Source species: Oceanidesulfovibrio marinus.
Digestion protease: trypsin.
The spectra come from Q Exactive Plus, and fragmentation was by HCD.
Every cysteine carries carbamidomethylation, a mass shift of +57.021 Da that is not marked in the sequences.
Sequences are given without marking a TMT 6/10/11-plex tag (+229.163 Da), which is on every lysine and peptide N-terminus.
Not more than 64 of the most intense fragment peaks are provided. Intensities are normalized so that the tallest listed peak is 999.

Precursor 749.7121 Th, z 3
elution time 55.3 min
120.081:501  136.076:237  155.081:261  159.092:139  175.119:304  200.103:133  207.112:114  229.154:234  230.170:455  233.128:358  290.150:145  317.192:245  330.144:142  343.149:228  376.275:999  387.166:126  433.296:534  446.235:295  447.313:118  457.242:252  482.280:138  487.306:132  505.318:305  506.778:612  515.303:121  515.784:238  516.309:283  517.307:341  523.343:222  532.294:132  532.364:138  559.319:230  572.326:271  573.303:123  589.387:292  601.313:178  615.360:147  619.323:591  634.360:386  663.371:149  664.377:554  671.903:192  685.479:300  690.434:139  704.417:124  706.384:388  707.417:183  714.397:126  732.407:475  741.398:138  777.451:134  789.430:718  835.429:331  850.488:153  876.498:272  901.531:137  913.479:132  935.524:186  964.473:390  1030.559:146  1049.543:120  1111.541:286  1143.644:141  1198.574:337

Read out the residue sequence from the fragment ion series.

A precursor at m/z 749.7121 with charge 3+ means a neutral mass of 2246.114 Da.

The y-ion series, read from the C-terminus, with a start of 19.018 (water plus a proton):
y1 175.119: +156.101 = R
y3 317.192: +142.073 = perhaps A + A
y4 446.235: +129.043 = E
y5 559.319: +113.084 = L/I
y6 706.384: +147.065 = F
y7 835.429: +129.045 = E
y8 964.473: +129.044 = E
y9 1111.541: +147.068 = F
y10 1198.574: +87.033 = S
From the final y ion to the full peptide (MH+): 1048.55 = a gap that this step does not resolve

In the b series, reading runs from the N-terminus and begins at a proton (1.007):
b 532.294: +531.287 = a gap that this step does not resolve
b 619.323: +87.029 = S
b 732.407: +113.084 = L/I
b 789.430: +57.023 = G
b 1049.543: +260.113 = possibly L/I + M(+15.99), or P + Y (order not shown)

From these steps alone: <gap 531.287>SLG<gap 260.113>SFEEFLE<gap 142.073>R. L is written for L/I.

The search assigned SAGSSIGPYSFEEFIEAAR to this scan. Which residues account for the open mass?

Gap 531.287 -> [TMT6plex]-SAGS (531.286)
Gap 260.113 -> PY (260.116)
Gap 142.073 -> AA (142.074)
Whole peptide: calculated 2246.106 Da, measured 2246.114.

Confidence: 0.99
Assignments: 120.08 is immonium F, 136.08 is immonium Y, 175.12 is y1, 230.17 is cleaved tag, 317.19 is y3, 446.24 is y4, 532.29 is b4, 559.32 is y5, 601.31 is b5-H2O, 619.32 is b5, 704.42 is a6, 706.38 is y6, 714.40 is b6-H2O, 732.41 is b6, 789.43 is b7, 835.43 is y7, 964.47 is y8, 1049.54 is b9, 1111.54 is y9, 1198.57 is y10